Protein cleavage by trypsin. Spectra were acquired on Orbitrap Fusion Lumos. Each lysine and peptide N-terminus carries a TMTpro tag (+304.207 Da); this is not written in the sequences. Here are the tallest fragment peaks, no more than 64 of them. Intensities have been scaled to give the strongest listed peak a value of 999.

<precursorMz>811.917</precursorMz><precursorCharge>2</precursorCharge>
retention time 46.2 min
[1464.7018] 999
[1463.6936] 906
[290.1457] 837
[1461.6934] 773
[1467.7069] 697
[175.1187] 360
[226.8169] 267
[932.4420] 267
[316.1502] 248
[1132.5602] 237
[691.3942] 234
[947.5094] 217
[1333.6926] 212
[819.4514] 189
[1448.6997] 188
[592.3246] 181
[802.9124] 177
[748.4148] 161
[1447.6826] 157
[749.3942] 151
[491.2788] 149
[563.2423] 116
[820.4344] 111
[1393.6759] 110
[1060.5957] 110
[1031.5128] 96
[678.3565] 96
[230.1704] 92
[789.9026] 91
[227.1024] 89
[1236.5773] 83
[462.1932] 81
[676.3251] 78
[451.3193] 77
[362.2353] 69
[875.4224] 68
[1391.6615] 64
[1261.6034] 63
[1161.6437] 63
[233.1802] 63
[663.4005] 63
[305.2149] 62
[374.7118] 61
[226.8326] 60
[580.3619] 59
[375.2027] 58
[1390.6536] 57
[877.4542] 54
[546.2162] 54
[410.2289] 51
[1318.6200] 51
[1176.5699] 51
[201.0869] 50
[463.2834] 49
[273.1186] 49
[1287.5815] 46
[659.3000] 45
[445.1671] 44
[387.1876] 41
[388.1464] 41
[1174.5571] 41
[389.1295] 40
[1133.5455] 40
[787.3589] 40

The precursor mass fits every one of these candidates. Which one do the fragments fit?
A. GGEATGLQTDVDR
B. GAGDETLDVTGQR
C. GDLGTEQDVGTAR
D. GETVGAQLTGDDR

D
Count the b and y ions that match: 6 for A, 5 for B, 7 for C and 20 for D.

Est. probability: 0.99
Peak assignments: y1 at 175.1187 | y2-NH3 at 273.1186 | y2 at 290.1457 | tag ion at 305.2149 | b1 at 362.2353 | int. ETVG at 387.1876 | y3-NH3 at 388.1464 | int. TGDD at 389.1295 | y4-NH3 at 445.1671 | y4 at 462.1932 | a2 at 463.2834 | b2 at 491.2788 | y5-NH3 at 546.2162 | y5 at 563.2423 | b3 at 592.3246 | y6-NH3 at 659.3000 | a4 at 663.4005 | y6 at 676.3251 | b4 at 691.3942 | b5 at 748.4148 | y7-NH3 at 787.3589 | precursor-H2O^2+ at 802.9124 | b6 at 819.4514 | y8 at 875.4224 | y9 at 932.4420 | b7 at 947.5094 | y10 at 1031.5128 | b8 at 1060.5957 | y11 at 1132.5602 | b9 at 1161.6437 | y12 at 1261.6034 | b11 at 1333.6926